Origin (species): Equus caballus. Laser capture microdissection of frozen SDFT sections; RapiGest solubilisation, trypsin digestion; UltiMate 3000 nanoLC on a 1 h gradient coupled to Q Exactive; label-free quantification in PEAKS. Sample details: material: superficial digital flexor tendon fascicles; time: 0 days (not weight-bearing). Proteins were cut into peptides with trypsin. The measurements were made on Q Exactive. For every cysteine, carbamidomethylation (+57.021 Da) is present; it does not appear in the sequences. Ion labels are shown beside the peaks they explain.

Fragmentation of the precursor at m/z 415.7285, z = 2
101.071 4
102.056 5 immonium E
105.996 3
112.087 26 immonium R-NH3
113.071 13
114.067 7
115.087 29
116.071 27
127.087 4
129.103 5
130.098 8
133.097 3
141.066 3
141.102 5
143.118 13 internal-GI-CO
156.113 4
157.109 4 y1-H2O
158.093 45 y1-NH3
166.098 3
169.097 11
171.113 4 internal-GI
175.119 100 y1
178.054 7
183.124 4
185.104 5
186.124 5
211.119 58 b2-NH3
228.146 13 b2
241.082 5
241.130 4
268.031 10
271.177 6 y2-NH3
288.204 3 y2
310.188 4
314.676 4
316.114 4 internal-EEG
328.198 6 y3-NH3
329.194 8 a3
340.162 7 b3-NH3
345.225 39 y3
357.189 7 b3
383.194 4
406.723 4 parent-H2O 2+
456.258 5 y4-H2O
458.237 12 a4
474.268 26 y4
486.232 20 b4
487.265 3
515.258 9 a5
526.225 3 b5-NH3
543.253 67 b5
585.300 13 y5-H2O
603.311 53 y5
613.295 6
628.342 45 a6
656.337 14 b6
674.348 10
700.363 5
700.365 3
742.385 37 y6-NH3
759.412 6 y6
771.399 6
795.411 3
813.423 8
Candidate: AREEGIR [90%]
PTMs: none | Theoretical neutral mass: 829.4406 Da | Intensity explained: 74% | Bonds covered: 6 of 6 | Observed mass: 829.442 Da